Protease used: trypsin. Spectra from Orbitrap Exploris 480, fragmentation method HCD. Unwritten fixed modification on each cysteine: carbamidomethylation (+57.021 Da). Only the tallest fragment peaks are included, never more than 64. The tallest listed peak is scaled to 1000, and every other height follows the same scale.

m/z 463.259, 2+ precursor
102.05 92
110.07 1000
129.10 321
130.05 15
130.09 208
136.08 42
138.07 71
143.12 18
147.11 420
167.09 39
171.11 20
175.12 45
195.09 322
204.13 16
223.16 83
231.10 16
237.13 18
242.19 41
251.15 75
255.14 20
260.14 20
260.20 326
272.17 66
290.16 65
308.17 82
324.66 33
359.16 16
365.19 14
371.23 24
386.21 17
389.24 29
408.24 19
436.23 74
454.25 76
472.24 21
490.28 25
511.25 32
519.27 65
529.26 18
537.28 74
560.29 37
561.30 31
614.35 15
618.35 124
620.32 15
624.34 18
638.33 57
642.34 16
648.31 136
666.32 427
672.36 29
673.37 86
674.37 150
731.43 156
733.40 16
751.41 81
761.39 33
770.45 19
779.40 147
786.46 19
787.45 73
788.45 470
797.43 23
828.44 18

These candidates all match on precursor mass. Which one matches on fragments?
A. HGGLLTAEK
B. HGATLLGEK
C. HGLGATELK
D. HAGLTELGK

Option C, HGLGATELK.

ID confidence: confident, 99%
Labelled peaks: 147.11 y1, 260.20 y2, 389.24 y3, 490.28 y4, 618.35 y6, 731.43 y7, 788.45 y8, 195.09 b2, 308.17 b3, 365.19 b4, 436.23 b5, 537.28 b6, 666.32 b7, 779.40 b8, 129.10 y1-H2O, 130.09 y1-NH3, 242.19 y2-H2O, 371.23 y3-H2O, 237.13 y4-NH3++, 290.16 b3-H2O, 519.27 b6-H2O, 260.14 b6-H2O++, 648.31 b7-H2O, 324.66 b7-H2O++, 761.39 b8-H2O, 167.09 a2, 408.24 a5, 751.41 a8, 454.25 parent-H2O++, 143.12 internal-GL-CO, 171.11 internal-GL, 231.10 internal-TE, 102.05 imm. E, 110.07 imm. H